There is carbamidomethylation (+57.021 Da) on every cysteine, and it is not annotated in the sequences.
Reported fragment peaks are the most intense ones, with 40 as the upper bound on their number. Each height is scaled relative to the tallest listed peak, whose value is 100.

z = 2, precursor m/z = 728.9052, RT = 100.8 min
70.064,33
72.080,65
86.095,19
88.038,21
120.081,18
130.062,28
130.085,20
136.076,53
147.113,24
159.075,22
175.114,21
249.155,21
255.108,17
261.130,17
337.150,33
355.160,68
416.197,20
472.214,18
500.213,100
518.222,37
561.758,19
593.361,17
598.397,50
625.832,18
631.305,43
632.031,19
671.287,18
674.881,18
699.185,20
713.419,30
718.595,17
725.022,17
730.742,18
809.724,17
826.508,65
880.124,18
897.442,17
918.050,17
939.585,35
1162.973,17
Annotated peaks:
y1 +K	147.113
y5	598.397
y6 +D	713.419
y7 +L	826.508
y8 +I	939.585
b4	355.160
b5 +Y	518.222
b6 +I	631.305
y1-NH3	130.085
b4-H2O	337.150
b5-H2O	500.213
immonium P	70.064
immonium L/I	86.095
immonium D	88.038
immonium Y	136.076
Top hit: (pyro)-QAATYILDPLQIK (confidence 99%)
Mods: cyclisation to pyroglutamate on the N-terminus
Molecular formula: C68H109N15O20
Share of listed intensity explained: 55%
Cleavages seen: 6 of 12
Observed mass: 1455.796 Da
Residues the ladder does not order: Q1-T4, P9-I12

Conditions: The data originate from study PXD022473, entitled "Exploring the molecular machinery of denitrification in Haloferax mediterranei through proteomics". Sample from Haloferax mediterranei ATCC 33500. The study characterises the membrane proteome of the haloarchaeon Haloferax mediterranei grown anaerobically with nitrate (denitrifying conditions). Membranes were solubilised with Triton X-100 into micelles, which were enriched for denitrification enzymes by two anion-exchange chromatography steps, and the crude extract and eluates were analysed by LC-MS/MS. Sample conditions: strain: R-4 (ATCC 33500); material: membrane fraction (detergent micelles); genotype: wild type; treatment: anaerobic with 50 mM nitrate (denitrifying); time: 6 days anaerobic incubation; medium: 20% salt water with 0.5% yeast extract; extract: Triton X-100 solubilised membrane proteins; method: reversed-phase peptide LC, positive ESI QTOF, Auto MS/MS. Proteins were digested with trypsin. The experiment used CID for fragmentation.